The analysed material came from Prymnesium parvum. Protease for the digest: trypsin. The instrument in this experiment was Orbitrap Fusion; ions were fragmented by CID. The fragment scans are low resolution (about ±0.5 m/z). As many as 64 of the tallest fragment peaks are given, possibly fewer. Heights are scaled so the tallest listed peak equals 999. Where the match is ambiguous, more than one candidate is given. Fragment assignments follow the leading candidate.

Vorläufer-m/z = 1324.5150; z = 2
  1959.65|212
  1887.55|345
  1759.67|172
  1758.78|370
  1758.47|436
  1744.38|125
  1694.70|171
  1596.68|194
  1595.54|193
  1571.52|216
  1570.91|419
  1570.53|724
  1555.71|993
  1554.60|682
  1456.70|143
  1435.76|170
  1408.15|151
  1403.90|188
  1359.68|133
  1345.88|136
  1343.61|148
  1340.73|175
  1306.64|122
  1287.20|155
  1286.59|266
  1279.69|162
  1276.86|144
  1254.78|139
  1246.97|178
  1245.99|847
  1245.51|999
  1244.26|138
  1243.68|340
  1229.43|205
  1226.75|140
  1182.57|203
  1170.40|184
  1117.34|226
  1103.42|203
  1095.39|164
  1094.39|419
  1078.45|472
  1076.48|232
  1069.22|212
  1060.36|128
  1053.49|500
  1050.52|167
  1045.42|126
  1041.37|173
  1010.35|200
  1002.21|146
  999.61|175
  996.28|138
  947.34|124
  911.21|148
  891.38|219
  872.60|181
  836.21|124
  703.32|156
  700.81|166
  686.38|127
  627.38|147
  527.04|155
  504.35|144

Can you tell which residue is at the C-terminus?
Lysine, i.e. K.

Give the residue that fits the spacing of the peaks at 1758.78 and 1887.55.
Between the peaks lies a gap of 128.77, matching glutamate (E), for which the residue mass is 129.04.

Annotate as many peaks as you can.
[(504.35, "y4"), (1053.49, "y9"), (1182.57, "y10"), (1554.60, "y13"), (1758.78, "y15"), (1887.55, "y16"), (1045.42, "y18++"), (1103.42, "y19++"), (1245.51, "y22++"), (947.34, "b10"), (1094.39, "b11"), (1595.54, "b15"), (1076.48, "b11-H2O"), (1095.39, "b11 13C"), (1596.68, "b15 13C"), (1759.67, "y15 13C")]

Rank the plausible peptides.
{"ASPMGDMAEGM(ox)PDC(cam)EGPTMYDLEK": 0.98}

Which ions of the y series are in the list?
y4, y9, y10, y13, y15, y16, y18, y19 and y22.

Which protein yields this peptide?
Uncharacterized protein (AB1Y20_000961, A0AB34KAM7), residues 20 to 43.

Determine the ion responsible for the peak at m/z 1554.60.
m/z 1554.60: y13, the last 13 residues (PDCEGPTMYDLEK), charge 1+.

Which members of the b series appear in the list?
b10, b11 and b15.